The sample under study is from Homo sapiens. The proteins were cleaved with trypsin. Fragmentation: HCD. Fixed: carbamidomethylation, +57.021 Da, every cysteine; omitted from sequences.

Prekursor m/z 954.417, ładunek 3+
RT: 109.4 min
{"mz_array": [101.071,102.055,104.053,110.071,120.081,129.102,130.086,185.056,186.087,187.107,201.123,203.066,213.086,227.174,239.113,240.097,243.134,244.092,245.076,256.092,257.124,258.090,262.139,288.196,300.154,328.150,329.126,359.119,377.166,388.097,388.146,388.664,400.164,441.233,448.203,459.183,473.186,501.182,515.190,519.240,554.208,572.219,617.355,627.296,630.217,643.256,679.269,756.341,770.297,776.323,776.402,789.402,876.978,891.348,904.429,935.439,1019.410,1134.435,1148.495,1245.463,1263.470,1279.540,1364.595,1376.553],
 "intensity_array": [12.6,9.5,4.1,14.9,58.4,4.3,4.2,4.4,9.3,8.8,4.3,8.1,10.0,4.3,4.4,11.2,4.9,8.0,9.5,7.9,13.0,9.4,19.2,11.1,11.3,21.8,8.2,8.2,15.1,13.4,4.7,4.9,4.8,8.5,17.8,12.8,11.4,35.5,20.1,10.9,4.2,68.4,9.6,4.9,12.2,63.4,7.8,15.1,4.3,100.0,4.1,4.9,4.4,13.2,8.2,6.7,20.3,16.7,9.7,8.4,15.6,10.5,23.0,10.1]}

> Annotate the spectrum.
mz,ion
262.139,y2 +DK
377.166,y3 +D
448.203,y4 +A
519.240,y5 +A
679.269,y6 +C
776.323,y7 +P
388.664,y7^2
891.348,y8 +D
1019.410,y10 +GA
1134.435,y11 +D
1263.470,y12 +E
1376.553,y13 +L
203.066,b2 +DS
388.146,b4 +AN
459.183,b5 +A
129.102,y1-H2O
130.086,y1-NH3
473.186,y9-NH3^2
1245.463,y12-H2O
1364.595,y26-H2O^2
185.056,b2-H2O
256.092,b3-H2O
770.297,b8-NH3
244.092,internal DGA
257.124,internal ANA
329.126,internal PCA
359.119,internal DGAD
400.164,internal PCAA
515.190,internal PCAAD
630.217,internal PCAADD
101.071,imm. Q
102.055,imm. E

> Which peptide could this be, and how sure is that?
DSANANDVETVQQLLEDGADPCAADDK
Reliability: almost certain, 99%

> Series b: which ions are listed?
b2, b4 and b5.

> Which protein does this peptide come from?
Ankyrin repeat domain-containing protein 54 (ANKRD54, Q6NXT1), residues 116 to 142.

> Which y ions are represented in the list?
y2, y3, y4, y5, y6, y7, y8, y10, y11, y12 and y13.